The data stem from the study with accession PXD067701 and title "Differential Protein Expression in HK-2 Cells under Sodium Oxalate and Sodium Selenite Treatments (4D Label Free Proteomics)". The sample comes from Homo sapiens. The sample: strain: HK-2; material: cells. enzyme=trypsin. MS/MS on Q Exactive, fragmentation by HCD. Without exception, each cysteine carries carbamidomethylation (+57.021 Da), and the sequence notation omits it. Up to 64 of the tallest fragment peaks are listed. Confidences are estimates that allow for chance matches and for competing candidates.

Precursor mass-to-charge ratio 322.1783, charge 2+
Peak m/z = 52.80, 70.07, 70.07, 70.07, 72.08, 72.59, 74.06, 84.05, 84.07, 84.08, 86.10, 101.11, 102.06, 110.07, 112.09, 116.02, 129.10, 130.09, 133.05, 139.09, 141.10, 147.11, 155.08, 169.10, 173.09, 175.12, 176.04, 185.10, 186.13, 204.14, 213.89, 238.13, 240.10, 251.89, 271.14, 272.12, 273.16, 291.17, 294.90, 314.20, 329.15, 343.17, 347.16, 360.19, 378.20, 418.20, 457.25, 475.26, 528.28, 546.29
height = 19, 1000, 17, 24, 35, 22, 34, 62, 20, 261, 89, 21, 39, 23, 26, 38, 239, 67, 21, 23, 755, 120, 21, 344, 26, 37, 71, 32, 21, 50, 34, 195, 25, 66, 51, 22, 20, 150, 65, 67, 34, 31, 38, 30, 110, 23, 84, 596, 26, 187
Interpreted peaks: 70.07 is P immonium; 84.08 is K-NH3 immonium; 101.11 is K immonium; 129.10 is y(1)-H2O+; 130.09 is y(1)-NH3+; 141.10 is a(2)+; 147.11 is y(1)+; 169.10 is b(2)+; 185.10 is int PS; 186.13 is y(2)-H2O+; 204.14 is y(2)+; 238.13 is y(5)++; 273.16 is y(3)-H2O+; 291.17 is y(3)+; 329.15 is int PSSG; 343.17 is int APSS; 360.19 is y(4)-H2O+; 378.20 is y(4)+; 457.25 is y(5)-H2O+; 475.26 is y(5)+; 528.28 is y(6)-H2O+; 546.29 is y(6)+
Best hit: PAPSSGK (almost certain)
Calculated monoisotopic mass: 642.3337 Da
Precursor error: +13.0 ppm
Intensity explained: 81%
Bond coverage: 6 of 6
Order taken from the database: none